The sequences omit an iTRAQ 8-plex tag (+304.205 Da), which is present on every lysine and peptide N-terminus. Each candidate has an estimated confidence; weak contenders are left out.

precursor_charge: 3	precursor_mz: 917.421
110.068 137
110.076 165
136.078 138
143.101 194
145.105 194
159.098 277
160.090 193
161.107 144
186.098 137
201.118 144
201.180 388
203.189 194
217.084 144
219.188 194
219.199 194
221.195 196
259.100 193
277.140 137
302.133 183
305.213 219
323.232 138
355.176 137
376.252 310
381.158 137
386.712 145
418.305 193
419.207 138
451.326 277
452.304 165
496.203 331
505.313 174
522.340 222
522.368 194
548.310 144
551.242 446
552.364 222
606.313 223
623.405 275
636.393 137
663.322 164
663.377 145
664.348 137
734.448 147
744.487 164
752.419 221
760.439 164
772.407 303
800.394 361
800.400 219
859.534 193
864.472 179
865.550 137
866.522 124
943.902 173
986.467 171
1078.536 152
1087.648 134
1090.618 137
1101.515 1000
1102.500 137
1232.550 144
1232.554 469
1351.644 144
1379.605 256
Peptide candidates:
#1 WDGHWDMFFDEDLETAK (0.98)
Modified residues: only the fixed ones
Calculated mass: 2749.2944 Da
Matched intensity: 26%
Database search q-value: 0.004
Order not shown by the fragments: W1-D2, G3-H4, F9-E14, T15-A16
Peak annotations: 302.13 internal-ETA, 305.21 intact tag, 451.33 y1, 606.31 b2, 623.41 y3, 734.45 y4-H2O, 772.41 a4, 800.40 b4, 986.47 b5, 1101.52 b6, 1232.55 b7, 1379.61 b8

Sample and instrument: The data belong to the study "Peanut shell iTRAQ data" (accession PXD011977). This sample is of Arachis hypogaea origin. The sample: run type: fraction series; material: shell; extract: high-pH reversed-phase peptide fraction; itraq channels: mixed treatment conditions. The digestion used trypsin. Instrument used: TripleTOF 5600.